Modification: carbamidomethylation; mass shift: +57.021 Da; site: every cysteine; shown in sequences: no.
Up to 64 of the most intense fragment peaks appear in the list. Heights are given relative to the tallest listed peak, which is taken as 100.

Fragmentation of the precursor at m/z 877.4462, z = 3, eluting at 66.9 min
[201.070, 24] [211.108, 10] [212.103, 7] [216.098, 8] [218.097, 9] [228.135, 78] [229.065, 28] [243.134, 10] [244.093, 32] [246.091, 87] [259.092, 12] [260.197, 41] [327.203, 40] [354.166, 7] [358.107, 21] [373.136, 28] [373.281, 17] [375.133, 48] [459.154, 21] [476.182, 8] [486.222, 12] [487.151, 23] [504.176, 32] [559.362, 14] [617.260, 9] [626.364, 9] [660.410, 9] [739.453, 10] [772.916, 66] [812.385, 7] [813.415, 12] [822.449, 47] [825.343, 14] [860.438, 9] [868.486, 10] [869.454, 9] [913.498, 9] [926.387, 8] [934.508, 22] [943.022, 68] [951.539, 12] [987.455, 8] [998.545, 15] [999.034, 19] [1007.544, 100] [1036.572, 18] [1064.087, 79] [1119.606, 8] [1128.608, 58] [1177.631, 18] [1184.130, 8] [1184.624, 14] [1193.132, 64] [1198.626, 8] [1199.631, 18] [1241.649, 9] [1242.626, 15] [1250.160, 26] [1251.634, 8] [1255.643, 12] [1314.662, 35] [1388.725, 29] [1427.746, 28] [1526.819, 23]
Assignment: MNEELEQLVRPNPEQYTWILK
Match confidence: 0.99
Modifications: none
Formula: C118H184N30O36S
Theoretical neutral mass: 2629.3210 Da
Precursor error: -1.6 ppm
Share of listed intensity explained: 74%
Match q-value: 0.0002
Taxon: Photorhabdus laumondii
Observed mass: 2629.317 Da
Fragment ions:
m/z 260.20: y2+
m/z 373.28: y3+
m/z 559.36: y4+
m/z 660.41: y5+
m/z 951.54: y7+
m/z 1177.63: y9+
m/z 1388.73: y11+
m/z 772.92: y12++
m/z 822.45: y13++
m/z 943.02: y15++
m/z 1007.54: y16++
m/z 1064.09: y17++
m/z 1128.61: y18++
m/z 1193.13: y19++
m/z 1250.16: y20++
m/z 246.09: b2+
m/z 375.13: b3+
m/z 504.18: b4+
m/z 617.26: b5+
m/z 987.46: b8+
m/z 1242.63: b10+
m/z 934.51: y7-NH3+
m/z 1526.82: y12-H2O+
m/z 998.55: y16-H2O++
m/z 999.03: y16-NH3++
m/z 1119.61: y18-H2O++
m/z 1184.13: y19-H2O++
m/z 1184.62: y19-NH3++
m/z 1241.65: y20-NH3++
m/z 229.07: b2-NH3+
m/z 358.11: b3-NH3+
m/z 487.15: b4-NH3+
m/z 218.10: a2+
m/z 476.18: a4+
m/z 212.10: int. PN
m/z 216.10: int. NE-CO
m/z 243.13: int. EL
m/z 244.09: int. NE
m/z 259.09: int. EE
m/z 373.14: int. NEE
m/z 486.22: int. NEEL
Likely also present: VQVIDYTDFVNLTVK/2 at m/z 877.47, with b2+ 228.14, b3+ 327.20, y9+ 1036.57, y10+ 1199.63, y11+ 1314.66, y12+ 1427.75

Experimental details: Organism of origin: Photorhabdus laumondii. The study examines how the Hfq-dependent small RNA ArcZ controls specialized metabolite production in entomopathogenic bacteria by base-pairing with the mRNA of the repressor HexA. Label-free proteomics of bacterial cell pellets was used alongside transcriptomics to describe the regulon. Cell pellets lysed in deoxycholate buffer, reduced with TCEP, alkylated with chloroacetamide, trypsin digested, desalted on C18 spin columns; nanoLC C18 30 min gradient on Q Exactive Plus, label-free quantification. Cleaved with trypsin.